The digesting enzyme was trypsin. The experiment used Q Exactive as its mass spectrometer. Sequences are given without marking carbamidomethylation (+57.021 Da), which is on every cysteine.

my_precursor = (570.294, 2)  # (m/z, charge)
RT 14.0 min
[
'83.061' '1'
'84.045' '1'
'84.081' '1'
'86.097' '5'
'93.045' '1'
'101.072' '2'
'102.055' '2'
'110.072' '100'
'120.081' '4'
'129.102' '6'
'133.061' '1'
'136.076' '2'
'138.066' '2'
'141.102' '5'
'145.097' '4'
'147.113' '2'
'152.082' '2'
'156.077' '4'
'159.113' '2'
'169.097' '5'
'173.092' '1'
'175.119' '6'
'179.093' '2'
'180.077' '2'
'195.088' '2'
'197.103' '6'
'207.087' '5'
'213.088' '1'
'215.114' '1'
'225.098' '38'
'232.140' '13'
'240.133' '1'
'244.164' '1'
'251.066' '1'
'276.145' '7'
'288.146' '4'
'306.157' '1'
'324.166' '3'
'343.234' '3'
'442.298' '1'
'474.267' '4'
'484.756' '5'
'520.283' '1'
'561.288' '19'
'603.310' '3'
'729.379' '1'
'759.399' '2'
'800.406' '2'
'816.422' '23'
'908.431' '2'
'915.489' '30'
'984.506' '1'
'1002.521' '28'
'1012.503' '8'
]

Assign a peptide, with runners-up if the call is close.
1. HSVGGVELEGR (secure, 99%)

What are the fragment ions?
y1	175.12
y2	232.14
y4	474.27
y5	603.31
y7	759.40
y8	816.42
y9	915.49
y10	1002.52
b2	225.10
b3	324.17
y2-17	215.11
y10-18	984.51
b2-18	207.09
b3-18	306.16
a2	197.10
precursor-18^2+	561.29
immonium E-18	84.05
immonium L/I	86.10
immonium E	102.06
immonium H	110.07

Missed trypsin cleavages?
Zero missed sites.

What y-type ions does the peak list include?
y1, y2, y4, y5, y7, y8, y9 and y10.